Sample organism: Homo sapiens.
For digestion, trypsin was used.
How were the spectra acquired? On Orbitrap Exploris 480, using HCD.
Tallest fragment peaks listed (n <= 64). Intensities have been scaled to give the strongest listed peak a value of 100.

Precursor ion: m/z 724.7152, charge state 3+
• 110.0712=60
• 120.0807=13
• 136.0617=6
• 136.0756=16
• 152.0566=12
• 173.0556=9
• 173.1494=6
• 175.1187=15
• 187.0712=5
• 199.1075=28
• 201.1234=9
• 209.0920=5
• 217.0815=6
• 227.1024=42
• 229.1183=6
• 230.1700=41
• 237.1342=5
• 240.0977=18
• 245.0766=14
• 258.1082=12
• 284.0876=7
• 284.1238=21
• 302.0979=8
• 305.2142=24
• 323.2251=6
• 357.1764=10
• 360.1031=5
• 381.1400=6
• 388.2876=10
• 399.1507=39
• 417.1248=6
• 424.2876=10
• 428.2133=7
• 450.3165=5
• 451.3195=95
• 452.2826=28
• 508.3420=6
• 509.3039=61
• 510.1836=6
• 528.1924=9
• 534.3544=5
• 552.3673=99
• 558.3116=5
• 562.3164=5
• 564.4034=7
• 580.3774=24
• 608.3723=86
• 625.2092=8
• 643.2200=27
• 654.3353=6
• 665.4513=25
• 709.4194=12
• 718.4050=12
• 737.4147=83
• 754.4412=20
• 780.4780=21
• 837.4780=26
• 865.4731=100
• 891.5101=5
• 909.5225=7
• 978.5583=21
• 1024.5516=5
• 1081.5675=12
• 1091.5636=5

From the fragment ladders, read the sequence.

The precursor at m/z 724.7152, charge 3+, has a neutral mass of 2171.124 Da.

The y ions, taken from the C-terminus, build up from water plus a proton (19.018):
y1 451.3195: +432.3017 = K(+304.21)
y2 552.3673: +101.0478 = T
y3 665.4513: +113.0840 = L/I
y4 780.4780: +115.0267 = D
y5 909.5225: +129.0445 = E
y6 1024.5516: +115.0291 = D
y7 1081.5675: +57.0159 = G
Interval from the last y ion to the full peptide (MH+): 1090.56 = an unresolved gap

From a start of one proton (1.007), the b ions read from the N-terminal end:
b1 452.2826: +451.2753 = F with the terminal +304.21
b2 509.3039: +57.0213 = G
b3 608.3723: +99.0684 = V
b4 737.4147: +129.0424 = E
b5 865.4731: +128.0584 = Q
b7 1091.5636: +226.0905 = perhaps E + P (order unknown)

Partial sequence: [+304.2071]-FGVEQ[226.0905 Da]GDEDLTK[+304.2071]. Any L could be I.

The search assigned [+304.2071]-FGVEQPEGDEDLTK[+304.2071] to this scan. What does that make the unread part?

226.0905: PE, 226.095 by calculation
Peptide mass: 2171.124 Da (calculated).

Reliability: 99%
Marked peaks: {"120.08": "Imm-F", "173.06": "int. GD", "187.07": "int. EG", "199.11": "int. PE-CO", "201.12": "int. VE-CO", "209.09": "int. PE-H2O", "217.08": "int. DE-CO", "227.10": "int. PE", "229.12": "int. VE", "240.10": "int. EQ-H2O", "245.08": "int. DE", "258.11": "int. EQ", "284.09": "int. EGD-H2O", "284.12": "int. PEG", "302.10": "int. EGD", "305.21": "intact tag", "357.18": "int. VEQ", "360.10": "int. DED", "399.15": "int. PEGD", "417.12": "int. GDED", "424.29": "a1", "451.32": "y1", "452.28": "b1", "509.30": "b2", "528.19": "int. PEGDE", "534.35": "y2-H2O", "552.37": "y2", "580.38": "a3", "608.37": "b3", "643.22": "int. PEGDED", "654.34": "y9(2+)", "665.45": "y3", "709.42": "a4", "737.41": "b4", "780.48": "y4", "837.48": "a5", "865.47": "b5", "891.51": "y5-H2O", "909.52": "y5", "1024.55": "y6", "1081.57": "y7", "1091.56": "b7"}